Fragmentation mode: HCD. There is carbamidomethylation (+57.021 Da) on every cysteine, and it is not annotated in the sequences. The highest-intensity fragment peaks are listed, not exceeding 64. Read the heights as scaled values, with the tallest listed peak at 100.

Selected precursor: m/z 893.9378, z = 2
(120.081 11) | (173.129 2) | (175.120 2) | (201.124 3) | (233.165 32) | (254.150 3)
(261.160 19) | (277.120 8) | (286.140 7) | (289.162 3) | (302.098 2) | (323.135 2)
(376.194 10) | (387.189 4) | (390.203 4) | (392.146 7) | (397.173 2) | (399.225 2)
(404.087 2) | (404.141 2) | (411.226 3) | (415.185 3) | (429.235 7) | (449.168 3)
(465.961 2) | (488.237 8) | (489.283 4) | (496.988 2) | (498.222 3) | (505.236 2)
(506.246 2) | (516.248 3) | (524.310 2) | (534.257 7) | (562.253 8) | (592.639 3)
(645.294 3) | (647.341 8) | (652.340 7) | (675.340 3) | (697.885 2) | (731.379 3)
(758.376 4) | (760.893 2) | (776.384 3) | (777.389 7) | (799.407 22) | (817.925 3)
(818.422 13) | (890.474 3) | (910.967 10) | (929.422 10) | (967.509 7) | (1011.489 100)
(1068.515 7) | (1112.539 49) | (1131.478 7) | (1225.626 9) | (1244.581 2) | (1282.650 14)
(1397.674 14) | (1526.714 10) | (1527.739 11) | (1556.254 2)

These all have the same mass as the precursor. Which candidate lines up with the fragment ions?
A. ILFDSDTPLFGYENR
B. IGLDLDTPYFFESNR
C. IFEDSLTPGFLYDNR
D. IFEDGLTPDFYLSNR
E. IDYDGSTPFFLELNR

D fits best.

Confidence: 0.99
Fragment assignments: 175.120 = y(1) +R | 289.162 = y(2) +N | 376.194 = y(3) +S | 489.283 = y(4) +L | 652.340 = y(5) +Y | 799.407 = y(6) +F | 1011.489 = y(8) +PD | 506.246 = y(8)^2+ | 1112.539 = y(9) +T | 1225.626 = y(10) +L | 1282.650 = y(11) +G | 1397.674 = y(12) +D | 1526.714 = y(13) +E | 261.160 = b(2) +IF | 390.203 = b(3) +E | 505.236 = b(4) +D | 562.253 = b(5) +G | 675.340 = b(6) +L | 776.384 = b(7) +T | 758.376 = b(7)-H2O | 233.165 = a(2) | 534.257 = a(5) | 647.341 = a(6) | 173.129 = int. LS-CO | 201.124 = int. LS | 277.120 = int. FE | 286.140 = int. DGL | 302.098 = int. EDG | 387.189 = int. DGLT | 392.146 = int. FED | 415.185 = int. EDGL | 449.168 = int. FEDG | 120.081 = immonium F